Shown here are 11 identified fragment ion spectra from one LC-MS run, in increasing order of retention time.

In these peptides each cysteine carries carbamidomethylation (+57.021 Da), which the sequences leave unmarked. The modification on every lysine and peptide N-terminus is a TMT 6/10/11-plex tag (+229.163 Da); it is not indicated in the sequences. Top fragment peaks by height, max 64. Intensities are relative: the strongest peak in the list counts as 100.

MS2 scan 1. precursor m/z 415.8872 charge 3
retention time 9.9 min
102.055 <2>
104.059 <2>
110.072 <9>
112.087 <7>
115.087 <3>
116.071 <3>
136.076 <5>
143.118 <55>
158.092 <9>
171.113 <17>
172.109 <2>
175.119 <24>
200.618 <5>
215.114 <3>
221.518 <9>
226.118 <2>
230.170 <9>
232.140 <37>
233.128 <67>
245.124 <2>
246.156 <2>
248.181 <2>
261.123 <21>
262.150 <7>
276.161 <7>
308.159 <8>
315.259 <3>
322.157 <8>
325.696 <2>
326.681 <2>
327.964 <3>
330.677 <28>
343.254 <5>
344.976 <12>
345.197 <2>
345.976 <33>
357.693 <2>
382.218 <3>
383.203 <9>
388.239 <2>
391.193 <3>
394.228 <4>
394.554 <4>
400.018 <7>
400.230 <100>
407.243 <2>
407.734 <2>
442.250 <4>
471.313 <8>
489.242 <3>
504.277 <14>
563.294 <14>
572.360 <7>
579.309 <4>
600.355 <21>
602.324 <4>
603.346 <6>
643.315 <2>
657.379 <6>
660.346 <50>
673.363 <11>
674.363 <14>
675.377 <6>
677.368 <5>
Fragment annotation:
ion	m/z
imm E	102.055
imm H	110.072
imm R-NH3	112.087
y1-NH3+	158.092
y1+	175.119
intact tag	230.170
y2-NH3+	245.124
y2+	262.150
b3++	322.157
y3+	391.193
p-CH4SO+++	394.554
b2-CH4SO+	442.250
y4+	504.277
b3-CH4SO+	579.309
y5+	603.346
Match: M[Oxidation]EHVLESR, probability 90%
Modifications: oxidation on M1; Matched intensity: 15%; Residues whose order the peaks leave open: M1-H3

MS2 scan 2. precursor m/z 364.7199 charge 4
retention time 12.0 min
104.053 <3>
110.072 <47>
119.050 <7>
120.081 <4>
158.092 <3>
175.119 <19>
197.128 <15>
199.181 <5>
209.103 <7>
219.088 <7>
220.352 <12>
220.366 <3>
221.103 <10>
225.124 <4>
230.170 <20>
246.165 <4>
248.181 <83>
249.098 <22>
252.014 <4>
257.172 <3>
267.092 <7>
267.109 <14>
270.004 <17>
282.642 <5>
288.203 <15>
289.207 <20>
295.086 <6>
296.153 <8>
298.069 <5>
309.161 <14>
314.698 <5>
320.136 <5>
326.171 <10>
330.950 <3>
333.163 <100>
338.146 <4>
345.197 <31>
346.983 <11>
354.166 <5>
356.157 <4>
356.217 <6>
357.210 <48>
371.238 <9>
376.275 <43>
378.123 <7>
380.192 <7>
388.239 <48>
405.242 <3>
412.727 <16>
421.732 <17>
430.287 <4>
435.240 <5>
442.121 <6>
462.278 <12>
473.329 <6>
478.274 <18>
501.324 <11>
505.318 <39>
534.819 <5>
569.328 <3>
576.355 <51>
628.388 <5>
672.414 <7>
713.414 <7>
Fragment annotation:
ion	m/z
imm H	110.072
intact tag	230.170
internal-EHA-H2O	320.136
internal-EHA	338.146
internal-IIE	356.217
y4++	357.210
y1+	376.275
internal-IEH	380.192
b2+	388.239
y5-H2O++	412.727
y5++	421.732
a3+	473.329
y6++	478.274
b3+	501.324
y2+	505.318
y7++	534.819
y8-H2O++	569.328
y3+	576.355
y4+	713.414
Match: ASIIEHAEK, probability 99%
Modifications: only the fixed ones; Matched intensity: 42%; Residues whose order the peaks leave open: A1-S2

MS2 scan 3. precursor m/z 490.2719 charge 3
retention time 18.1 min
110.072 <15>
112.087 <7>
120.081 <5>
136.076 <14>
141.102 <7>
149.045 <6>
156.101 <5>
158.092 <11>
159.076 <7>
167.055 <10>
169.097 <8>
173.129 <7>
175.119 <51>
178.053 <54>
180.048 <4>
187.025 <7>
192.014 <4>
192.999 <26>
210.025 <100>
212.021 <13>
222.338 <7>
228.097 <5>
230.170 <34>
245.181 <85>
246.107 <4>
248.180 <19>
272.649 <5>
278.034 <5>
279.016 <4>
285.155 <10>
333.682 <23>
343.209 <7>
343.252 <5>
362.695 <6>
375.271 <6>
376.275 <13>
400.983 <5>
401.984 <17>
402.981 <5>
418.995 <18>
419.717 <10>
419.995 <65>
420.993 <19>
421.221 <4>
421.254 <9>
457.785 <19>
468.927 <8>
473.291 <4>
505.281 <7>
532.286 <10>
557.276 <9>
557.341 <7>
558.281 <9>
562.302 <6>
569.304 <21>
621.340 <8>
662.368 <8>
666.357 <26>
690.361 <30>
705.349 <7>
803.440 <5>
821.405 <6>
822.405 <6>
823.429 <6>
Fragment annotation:
ion	m/z
imm R-NH3	112.087
y1-NH3+	158.092
y1+	175.119
internal-STG-H2O	228.097
intact tag	230.170
internal-STG	246.107
y5++	285.155
y6++	333.682
y3+	343.209
b3+	505.281
b4+	562.302
y5+	569.304
a5+	662.368
y6+	666.357
b5+	690.361
b6+	803.440
Match: SSTGQLPPEAPR, probability 99%
Modifications: only the fixed ones; Matched intensity: 27%; Residues whose order the peaks leave open: S1-T3, P8-E9, A10-P11

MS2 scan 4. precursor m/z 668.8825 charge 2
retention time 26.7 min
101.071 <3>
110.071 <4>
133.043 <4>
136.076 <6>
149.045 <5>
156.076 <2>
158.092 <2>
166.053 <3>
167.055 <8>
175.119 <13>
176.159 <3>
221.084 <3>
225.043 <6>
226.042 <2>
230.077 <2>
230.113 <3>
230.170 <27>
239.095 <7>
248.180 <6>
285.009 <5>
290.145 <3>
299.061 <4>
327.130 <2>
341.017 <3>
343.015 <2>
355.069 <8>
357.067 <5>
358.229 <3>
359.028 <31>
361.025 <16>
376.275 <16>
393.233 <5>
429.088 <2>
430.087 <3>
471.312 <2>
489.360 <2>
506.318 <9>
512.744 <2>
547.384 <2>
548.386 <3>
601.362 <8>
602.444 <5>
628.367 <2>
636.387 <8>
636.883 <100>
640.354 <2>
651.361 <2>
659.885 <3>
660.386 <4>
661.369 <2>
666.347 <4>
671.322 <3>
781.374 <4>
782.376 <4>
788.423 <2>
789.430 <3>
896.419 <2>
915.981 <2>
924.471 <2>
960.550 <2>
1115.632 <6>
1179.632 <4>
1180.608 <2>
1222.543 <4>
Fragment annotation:
ion	m/z
intact tag	230.170
y1+	376.275
y2+	489.360
y3+	602.444
p-CH4SO++	636.883
p-H2O++	659.885
p-H2O++ 13C	660.386
b4-CH4SO+	671.322
y6+	960.550
Match: M[Oxidation]NEDIIK, probability 90%
Modifications: oxidation on M1; Matched intensity: 39%; Residues whose order the peaks leave open: N2-D4

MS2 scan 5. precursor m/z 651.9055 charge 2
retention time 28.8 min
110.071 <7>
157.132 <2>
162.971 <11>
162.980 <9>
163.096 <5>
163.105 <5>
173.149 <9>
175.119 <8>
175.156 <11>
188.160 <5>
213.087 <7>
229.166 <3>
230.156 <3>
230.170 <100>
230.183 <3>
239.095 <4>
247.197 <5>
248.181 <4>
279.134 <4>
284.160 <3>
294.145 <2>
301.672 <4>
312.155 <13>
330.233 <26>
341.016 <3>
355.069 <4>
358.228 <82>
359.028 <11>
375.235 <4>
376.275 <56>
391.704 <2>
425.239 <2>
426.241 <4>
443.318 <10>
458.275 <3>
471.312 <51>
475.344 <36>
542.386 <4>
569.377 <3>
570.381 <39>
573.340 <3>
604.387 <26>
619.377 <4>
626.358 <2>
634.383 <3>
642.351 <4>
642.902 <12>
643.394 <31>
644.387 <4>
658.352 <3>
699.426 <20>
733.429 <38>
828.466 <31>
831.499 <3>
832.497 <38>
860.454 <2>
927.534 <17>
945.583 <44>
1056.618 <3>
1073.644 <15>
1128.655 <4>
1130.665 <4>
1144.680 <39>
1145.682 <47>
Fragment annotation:
ion	m/z
intact tag	230.170
a1+	330.233
b1+	358.228
y1+	376.275
a2+	443.318
b2+	471.312
y2+	475.344
a3+	542.386
b3+	570.381
y3+	604.387
p-H2O++	642.902
p-NH3++	643.394
b4+	699.426
y4+	733.429
b5+	828.466
y5+	832.497
b6+	927.534
y6+	945.583
Match: QLVEEVK, probability 99%
Modifications: only the fixed ones; Matched intensity: 68%; Residues whose order the peaks leave open: none

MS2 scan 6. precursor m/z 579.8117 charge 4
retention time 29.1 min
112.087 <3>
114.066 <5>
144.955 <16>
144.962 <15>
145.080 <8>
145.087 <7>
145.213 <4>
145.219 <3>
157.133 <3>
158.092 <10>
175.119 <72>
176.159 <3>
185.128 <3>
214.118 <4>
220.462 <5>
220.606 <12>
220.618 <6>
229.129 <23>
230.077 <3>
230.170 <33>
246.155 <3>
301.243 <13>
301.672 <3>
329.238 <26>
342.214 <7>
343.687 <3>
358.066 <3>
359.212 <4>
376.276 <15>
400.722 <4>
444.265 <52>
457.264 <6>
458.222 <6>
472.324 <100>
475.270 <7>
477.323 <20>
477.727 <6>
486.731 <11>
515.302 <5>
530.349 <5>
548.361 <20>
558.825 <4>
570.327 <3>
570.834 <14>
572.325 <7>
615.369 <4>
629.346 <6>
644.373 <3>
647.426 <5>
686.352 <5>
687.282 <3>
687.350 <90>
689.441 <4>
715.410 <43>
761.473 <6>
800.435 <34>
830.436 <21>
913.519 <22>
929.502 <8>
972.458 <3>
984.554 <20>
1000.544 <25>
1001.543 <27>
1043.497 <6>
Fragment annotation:
ion	m/z
intact tag	230.170
y1+	376.276
b3-H2O+	457.264
b3+	475.270
y2+	477.323
y3-H2O+	530.349
y3+	548.361
b4+	572.325
b5+	629.346
y4+	647.426
y5+	761.473
b10+	972.458
b11+	1043.497
Match: STGPGGGDGGALGADGVNVATK, probability 90%
Modifications: only the fixed ones; Matched intensity: 15%; Residues whose order the peaks leave open: S1-G3, G6-G10, L12-V17

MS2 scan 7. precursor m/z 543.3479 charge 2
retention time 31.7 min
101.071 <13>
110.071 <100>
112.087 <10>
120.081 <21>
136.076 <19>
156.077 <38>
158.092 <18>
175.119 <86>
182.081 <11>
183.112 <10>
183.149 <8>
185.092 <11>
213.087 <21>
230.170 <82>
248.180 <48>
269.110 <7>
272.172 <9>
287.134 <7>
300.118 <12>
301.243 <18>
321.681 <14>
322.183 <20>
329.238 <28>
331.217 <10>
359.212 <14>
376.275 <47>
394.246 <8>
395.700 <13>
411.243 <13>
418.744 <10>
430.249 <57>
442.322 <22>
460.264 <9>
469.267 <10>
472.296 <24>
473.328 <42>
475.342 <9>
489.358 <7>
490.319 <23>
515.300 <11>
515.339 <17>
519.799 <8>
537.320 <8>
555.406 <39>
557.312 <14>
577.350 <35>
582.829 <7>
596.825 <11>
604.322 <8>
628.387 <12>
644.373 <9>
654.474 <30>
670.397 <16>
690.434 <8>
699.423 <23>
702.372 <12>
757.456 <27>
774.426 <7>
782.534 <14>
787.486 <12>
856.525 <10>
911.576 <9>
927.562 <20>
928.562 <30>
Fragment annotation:
ion	m/z
imm Q	101.071
imm R-NH3	112.087
y1-NH3+	158.092
y1+	175.119
intact tag	230.170
y2-NH3+	287.134
a1+	301.243
b1+	329.238
b2+	442.322
b3+	555.406
y5+	644.373
b4+	654.474
y6+	757.456
b5+	782.534
b6+	911.576
Match: VLLVQER, probability 99%
Modifications: only the fixed ones; Matched intensity: 31%; Residues whose order the peaks leave open: none

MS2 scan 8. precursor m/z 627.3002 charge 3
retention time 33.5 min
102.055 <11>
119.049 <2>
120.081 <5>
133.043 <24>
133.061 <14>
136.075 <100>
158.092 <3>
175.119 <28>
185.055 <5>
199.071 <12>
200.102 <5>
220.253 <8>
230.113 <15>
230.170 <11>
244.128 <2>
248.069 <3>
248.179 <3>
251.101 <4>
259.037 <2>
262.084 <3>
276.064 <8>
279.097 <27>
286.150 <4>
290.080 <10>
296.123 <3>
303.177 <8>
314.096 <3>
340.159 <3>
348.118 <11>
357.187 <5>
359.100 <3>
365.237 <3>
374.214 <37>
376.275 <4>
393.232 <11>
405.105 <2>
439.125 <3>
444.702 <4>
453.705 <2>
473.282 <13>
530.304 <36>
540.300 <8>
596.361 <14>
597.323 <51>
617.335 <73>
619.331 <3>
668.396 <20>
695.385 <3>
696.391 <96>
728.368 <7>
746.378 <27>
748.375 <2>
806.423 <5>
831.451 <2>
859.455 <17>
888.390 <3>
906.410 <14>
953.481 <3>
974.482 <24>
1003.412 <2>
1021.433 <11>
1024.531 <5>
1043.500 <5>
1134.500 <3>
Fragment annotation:
ion	m/z
imm E	102.055
imm F	120.081
imm C(cam)	133.043
imm Y	136.075
y1-NH3+	158.092
y1+	175.119
internal-AQ	200.102
intact tag	230.170
internal-SGV	244.128
internal-DC-CO	248.069
internal-YD-CO	251.101
internal-CE-CO	262.084
internal-DC	276.064
internal-YD	279.097
y2-NH3+	286.150
internal-CE	290.080
y2+	303.177
y3-NH3+	357.187
a1+	365.237
y3+	374.214
b1+	393.232
internal-DCE	405.105
internal-YDC	439.125
y8-H2O++	444.702
y8++	453.705
y4+	473.282
y5+	530.304
b2+	540.300
b3+	597.323
y6+	617.335
a4+	668.396
b4+	696.391
y7-H2O+	728.368
y7+	746.378
b5+	859.455
y8-H2O+	888.390
y8+	906.410
b6+	974.482
y9+	1021.433
b7+	1134.500
Match: YFGVYDCESGVAQR, probability 99%
Modifications: only the fixed ones; Matched intensity: 84%; Residues whose order the peaks leave open: none

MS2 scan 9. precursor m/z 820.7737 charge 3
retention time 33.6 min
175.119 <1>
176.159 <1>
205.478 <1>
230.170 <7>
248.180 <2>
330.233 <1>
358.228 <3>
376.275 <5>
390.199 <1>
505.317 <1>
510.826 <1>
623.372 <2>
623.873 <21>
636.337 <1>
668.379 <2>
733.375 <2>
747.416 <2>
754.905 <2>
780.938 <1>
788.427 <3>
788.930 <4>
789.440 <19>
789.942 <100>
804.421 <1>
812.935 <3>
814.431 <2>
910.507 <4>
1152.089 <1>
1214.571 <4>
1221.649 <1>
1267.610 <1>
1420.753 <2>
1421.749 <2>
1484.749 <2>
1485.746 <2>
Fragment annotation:
ion	m/z
intact tag	230.170
y1+	376.275
b1+	390.199
y5++	510.826
y7++	623.873
b3+	636.337
b8+	1214.571
Match: CFVNSVYDPEKGETK, probability 90%
Modifications: only the fixed ones; Matched intensity: 20%; Residues whose order the peaks leave open: F2-V3, N4-D8, P9-E10, K11-T14

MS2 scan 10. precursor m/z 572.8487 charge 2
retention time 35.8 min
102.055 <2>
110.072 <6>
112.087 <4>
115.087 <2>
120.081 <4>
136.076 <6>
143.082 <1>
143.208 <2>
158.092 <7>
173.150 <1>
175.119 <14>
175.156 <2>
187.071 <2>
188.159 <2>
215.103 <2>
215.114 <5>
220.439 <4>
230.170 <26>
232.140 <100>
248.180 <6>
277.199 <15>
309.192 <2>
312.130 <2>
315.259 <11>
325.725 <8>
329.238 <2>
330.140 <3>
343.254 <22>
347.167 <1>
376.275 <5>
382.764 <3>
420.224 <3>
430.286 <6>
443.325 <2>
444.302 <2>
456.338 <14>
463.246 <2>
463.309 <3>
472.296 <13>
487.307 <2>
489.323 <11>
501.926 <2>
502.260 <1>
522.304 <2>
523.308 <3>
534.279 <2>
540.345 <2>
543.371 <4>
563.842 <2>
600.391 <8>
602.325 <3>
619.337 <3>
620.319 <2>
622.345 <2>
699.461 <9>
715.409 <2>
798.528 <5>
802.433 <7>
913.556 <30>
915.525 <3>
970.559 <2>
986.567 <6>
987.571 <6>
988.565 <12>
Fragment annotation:
ion	m/z
imm R-NH3	112.087
y1-NH3+	158.092
y1+	175.119
internal-VD	215.103
y2-NH3+	215.114
intact tag	230.170
y2+	232.140
a1+	315.259
y3-NH3+	330.140
b1+	343.254
y3+	347.167
b2+	430.286
b3+	543.371
p-H2O++	563.842
b4+	600.391
y6+	602.325
b5+	699.461
y7+	715.409
b6+	798.528
b7+	913.556
Match: LSLGVVDGR, probability 99%
Modifications: only the fixed ones; Matched intensity: 59%; Residues whose order the peaks leave open: none

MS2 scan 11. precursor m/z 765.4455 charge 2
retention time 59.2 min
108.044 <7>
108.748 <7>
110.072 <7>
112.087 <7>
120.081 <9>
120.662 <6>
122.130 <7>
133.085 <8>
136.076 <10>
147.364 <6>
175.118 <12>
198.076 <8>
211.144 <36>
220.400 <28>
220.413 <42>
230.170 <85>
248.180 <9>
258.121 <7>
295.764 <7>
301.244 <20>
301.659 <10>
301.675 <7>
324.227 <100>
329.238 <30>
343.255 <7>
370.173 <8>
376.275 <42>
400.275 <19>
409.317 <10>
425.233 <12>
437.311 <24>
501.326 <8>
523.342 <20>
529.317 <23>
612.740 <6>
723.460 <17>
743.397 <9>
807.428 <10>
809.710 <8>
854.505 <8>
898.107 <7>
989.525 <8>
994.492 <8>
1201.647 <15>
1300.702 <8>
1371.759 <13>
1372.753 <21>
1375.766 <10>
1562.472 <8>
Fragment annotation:
ion	m/z
imm F	120.081
intact tag	230.170
a1+	301.244
b1+	329.238
y1+	376.275
b2+	400.275
a3+	501.326
y2+	523.342
b3+	529.317
y4+	723.460
b5+	807.428
y5+	854.505
b7-H2O+	989.525
y8+	1201.647
Match: VAEFMSLFK, probability 99%
Modifications: only the fixed ones; Matched intensity: 39%; Residues whose order the peaks leave open: S6-L7

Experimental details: Species: Oceanidesulfovibrio marinus. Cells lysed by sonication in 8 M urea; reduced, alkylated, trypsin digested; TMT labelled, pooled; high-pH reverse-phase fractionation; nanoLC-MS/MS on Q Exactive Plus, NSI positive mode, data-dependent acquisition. Experimental condition: run type: fraction series; strain: CS1; material: cells. Digestion was done with trypsin. The fragmentation method was HCD, and the measurements were made on Q Exactive Plus.